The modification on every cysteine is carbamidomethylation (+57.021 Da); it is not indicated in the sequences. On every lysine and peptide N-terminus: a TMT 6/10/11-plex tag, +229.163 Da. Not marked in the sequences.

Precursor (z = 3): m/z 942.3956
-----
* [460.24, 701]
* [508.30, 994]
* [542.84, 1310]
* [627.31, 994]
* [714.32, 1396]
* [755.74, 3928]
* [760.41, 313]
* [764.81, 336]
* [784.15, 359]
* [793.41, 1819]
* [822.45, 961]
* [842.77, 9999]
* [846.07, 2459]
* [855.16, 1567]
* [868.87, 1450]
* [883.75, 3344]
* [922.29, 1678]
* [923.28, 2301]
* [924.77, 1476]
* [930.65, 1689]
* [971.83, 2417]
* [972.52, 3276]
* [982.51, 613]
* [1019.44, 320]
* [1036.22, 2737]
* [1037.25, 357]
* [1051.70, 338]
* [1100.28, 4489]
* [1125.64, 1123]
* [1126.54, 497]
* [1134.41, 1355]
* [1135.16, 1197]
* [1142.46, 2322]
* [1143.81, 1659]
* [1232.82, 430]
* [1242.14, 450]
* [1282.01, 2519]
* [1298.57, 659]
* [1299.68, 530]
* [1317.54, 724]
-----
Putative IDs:
#1 QGADREES(ph)PM(ox)TGVCVQQS(ph)PVASS | moderate
#2 QGADREES(ph)PM(ox)TGVCVQQSPVASS(ph) | very weak
Organism: Homo sapiens; Measured neutral mass: 2824.165 Da
Fragment assignments for the leading candidate: 460.24 = y5, 627.31 = y6 +S(ph), 883.75 = y8 +QQ, 982.51 = y9 +V, 1142.46 = y10 +C, 1298.57 = y12 +GV, 508.30 = b7++, 842.77 = b13++, 1036.22 = b16++ +CVQ, 1100.28 = b17++ +Q, 1282.01 = b20++ +S(ph)PV, 1317.54 = b21++ +A, 1125.64 = y10-NH3, 1143.81 = y11-H3PO4, 542.84 = b8-H3PO4++, 784.15 = b12-H2O++, 923.28 = b15-H3PO4++, 1232.82 = b20-H3PO4++, 755.74 = y7 or b11-H2O++, 1126.54 = y10-NH3 iso1, 1299.68 = y12 iso1

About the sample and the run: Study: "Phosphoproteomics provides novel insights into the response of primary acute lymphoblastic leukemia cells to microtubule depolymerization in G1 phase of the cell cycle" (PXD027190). The sample was obtained from Homo sapiens. The study asks which protein expression and phosphorylation changes follow microtubule depolymerization by vincristine in G1-phase primary acute lymphoblastic leukemia cells. Elutriated G1 cells were treated with vehicle or vincristine for 12 h, with or without palbociclib pretreatment to block death induction, in biological triplicate and measured by TMT-multiplexed phosphoproteomics and total proteomics. Recorded for this sample: strain: ALL-5 primary acute lymphoblastic leukemia cells; material: cells (G1 phase, elutriated); health: acute lymphoblastic leukemia; medium: Iscove's Modified Dulbecco's Medium with supplements; extract: phosphopeptide enriched (TiO2 and Fe-NTA). Protease used: trypsin. Instrument for these spectra: Orbitrap Fusion Lumos. MS2 resolution: low (0.5 m/z tolerance).